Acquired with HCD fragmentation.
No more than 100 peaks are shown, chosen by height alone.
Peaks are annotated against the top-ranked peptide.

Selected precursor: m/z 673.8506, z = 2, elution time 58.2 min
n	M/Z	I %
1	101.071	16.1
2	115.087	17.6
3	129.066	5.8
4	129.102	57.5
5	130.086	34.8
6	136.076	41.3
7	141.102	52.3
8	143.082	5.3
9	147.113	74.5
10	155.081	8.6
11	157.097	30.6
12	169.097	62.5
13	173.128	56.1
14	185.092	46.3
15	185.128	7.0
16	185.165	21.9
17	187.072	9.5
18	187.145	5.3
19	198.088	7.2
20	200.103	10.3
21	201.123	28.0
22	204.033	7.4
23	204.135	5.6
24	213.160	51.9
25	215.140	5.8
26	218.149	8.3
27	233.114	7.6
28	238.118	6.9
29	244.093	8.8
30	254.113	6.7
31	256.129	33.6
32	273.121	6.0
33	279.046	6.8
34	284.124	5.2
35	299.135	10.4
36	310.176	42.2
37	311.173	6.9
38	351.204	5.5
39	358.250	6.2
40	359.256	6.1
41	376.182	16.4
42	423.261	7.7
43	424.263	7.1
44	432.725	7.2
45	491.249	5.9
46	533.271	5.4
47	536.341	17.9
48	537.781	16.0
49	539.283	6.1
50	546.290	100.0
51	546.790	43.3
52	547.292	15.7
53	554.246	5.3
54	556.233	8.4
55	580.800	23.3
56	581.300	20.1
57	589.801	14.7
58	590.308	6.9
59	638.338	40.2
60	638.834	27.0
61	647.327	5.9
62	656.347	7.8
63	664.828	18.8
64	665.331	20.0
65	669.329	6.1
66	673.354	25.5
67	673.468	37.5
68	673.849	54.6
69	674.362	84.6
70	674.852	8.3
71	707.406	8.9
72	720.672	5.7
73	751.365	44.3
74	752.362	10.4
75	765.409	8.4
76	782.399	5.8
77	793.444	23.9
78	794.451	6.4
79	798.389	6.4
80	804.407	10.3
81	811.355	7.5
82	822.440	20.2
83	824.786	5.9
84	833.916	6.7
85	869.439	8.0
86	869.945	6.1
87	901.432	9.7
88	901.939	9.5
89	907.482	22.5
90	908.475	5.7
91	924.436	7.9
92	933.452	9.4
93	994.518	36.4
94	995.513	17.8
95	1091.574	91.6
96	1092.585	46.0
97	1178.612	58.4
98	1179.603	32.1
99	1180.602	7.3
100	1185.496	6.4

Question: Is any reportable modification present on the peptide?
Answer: No modification to report.

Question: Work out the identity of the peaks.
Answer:
101.071	int GA-CO
129.066	int GA
129.102	y1-H2O
130.086	y1-NH3
136.076	Imm-Y
141.102	a2
147.113	y1
157.097	int PS-CO
169.097	b2
185.092	int PS
238.118	b3-H2O
256.129	b3
299.135	int PSN
310.176	y2
423.261	y3
536.341	y4
537.781	y10-NH3²⁺
546.290	y10²⁺
546.790	y10²⁺ isotope
547.292	y10²⁺ 2nd isotope
554.246	b6
556.233	int PSNGAE
580.800	y11-H2O²⁺
581.300	y11-H2O²⁺ isotope
589.801	y11²⁺
638.338	y12²⁺
665.331	p-NH3²⁺
673.849	p²⁺
793.444	y7
794.451	y7 isotope
811.355	b9
907.482	y8
924.436	b10
994.518	y9
995.513	y9 isotope
1091.574	y10
1092.585	y10 isotope
1178.612	y11

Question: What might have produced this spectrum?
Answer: APSPSNGAELLYK - 0.99

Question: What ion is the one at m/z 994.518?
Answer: The peak at m/z 994.518 is the ion y9, which here means the last 9 residues (SNGAELLYK), charge 1+.